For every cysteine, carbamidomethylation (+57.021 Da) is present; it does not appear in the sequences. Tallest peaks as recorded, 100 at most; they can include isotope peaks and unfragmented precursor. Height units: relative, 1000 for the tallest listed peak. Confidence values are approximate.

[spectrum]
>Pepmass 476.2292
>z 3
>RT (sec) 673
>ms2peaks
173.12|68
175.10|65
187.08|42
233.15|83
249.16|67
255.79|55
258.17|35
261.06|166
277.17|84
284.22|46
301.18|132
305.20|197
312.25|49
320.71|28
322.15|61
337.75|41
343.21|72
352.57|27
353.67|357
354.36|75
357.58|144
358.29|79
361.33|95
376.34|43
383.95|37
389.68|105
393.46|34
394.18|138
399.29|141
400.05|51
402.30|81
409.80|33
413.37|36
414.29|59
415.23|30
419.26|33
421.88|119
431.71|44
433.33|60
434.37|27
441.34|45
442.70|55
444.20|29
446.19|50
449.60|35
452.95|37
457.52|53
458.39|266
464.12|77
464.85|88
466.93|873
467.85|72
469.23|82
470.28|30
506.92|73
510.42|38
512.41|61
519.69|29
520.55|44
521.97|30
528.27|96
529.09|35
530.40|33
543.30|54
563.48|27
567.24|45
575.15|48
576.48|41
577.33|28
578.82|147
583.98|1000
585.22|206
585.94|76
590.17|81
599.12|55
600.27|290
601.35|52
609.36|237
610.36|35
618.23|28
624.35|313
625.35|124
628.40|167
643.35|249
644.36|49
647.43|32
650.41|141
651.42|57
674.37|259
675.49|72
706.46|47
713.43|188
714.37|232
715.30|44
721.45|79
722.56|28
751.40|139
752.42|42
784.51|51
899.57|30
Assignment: RAWEGLADESHR (90%)
Modified residues: none; Matched intensity: 17%; Backbone bonds with an ion: 7 of 11; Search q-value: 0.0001; Protein: Uncharacterized protein (Tb09.211.0950, Q38E61); Residues: 750-761; Species: Trypanosoma brucei; Order not fixed by the main ion series: R1-E4, G5-L6
Peak labels: y1 at 175.10 | y2 at 312.25 | b6^2 or y6^2 at 357.58 | y3 at 399.29 | y4 at 528.27 | y4 13C at 529.09 | b4 at 543.30 | b5 or y10^2 at 600.27 | y5 at 643.35 | y5 13C at 644.36 | b6 at 713.43 | y6 at 714.37 | y6 13C at 715.30 | b7 at 784.51 | b8 at 899.57

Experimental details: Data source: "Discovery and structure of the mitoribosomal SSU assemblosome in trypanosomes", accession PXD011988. Species sampled: Trypanosoma brucei brucei TREU927. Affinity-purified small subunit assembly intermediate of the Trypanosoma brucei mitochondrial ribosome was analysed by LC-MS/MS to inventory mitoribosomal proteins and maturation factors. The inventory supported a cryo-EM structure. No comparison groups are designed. Conditions of this sample: strain: TREU927; material: affinity-purified mitoribosomal small subunit assembly intermediate. Enzyme used for proteolysis: trypsin. Instrument for these spectra: LTQ Orbitrap Elite. Fragment m/z values are accurate only to about 0.5.